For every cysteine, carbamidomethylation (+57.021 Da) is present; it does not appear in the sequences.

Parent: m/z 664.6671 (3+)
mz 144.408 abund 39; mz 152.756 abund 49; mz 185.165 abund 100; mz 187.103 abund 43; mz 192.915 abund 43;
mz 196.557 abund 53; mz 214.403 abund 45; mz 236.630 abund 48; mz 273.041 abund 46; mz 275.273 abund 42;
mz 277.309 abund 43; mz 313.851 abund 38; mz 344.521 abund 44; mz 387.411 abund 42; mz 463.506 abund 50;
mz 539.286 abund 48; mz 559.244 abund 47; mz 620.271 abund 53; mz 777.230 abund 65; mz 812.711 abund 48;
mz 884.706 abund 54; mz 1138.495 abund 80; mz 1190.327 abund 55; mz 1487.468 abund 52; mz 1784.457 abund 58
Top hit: VLQGILETGDCDKPSGFR
Conf.: 60%
Measured neutral mass: 1990.979 Da
Ions assigned: {"185.165": "a2", "620.271": "y11^2", "1138.495": "y10"}

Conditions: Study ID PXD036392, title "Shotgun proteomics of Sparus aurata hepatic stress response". Sample from Sparus aurata. The sample: material: liver; trial: net handling; time: 45 days. Enzyme used for proteolysis: trypsin. The instrument in this experiment was Q Exactive.